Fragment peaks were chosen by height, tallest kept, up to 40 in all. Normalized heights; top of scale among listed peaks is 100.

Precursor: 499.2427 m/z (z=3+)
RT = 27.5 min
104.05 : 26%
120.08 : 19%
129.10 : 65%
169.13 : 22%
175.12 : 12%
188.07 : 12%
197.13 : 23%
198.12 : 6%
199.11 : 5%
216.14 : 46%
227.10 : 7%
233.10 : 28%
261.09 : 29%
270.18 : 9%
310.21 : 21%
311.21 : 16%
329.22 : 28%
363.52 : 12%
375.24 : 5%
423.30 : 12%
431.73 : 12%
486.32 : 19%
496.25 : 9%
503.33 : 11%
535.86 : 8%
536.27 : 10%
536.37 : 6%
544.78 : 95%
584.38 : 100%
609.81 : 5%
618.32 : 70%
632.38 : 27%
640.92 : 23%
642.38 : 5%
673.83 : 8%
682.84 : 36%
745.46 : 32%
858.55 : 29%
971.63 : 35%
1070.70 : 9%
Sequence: MEFPELTEMGRR (0.99)
Modified residues: none
Elemental formula: C63H102N18O20S2
Monoisotopic mass: 1494.6959 Da
Cleavages seen: 6 of 11
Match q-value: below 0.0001
Protein match: Gamma-glutamyl phosphate reductase (proA, A0A8S0WG84)
Protein's organism: Acididesulfobacillus acetoxydans
Precursor neutral mass: 1494.706 Da
Order taken from the database: L6-R11
Ions assigned:
104.05: imm M
120.08: imm F
175.12: y1
233.10: a2
261.09: b2
363.52: y9+++
431.73: y7++
496.25: y8++
536.27: y9-NH3++
544.78: y9++
609.81: y10-NH3++
618.32: y10++
673.83: y11-H2O++
682.84: y11++
Looks chimeric with: SKIPVLLIEKLSR [z=3] - b2 216.14, b3 329.22, y3 375.24, y4 503.33, y5 632.38, y6 745.46, y7 858.55, y8 971.63, y9 1070.70

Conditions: organism=Acididesulfobacillus acetoxydans. Sample conditions: strain: DSM 29876; material: cells; medium: anoxic basal medium with glycerol and yeast extract; time: mid-exponential phase; treatment: sulfate as electron acceptor (20 mM sulfate). Digest: trypsin. The mass spectrometer used was Orbitrap Exploris 480, with HCD as the fragmentation method.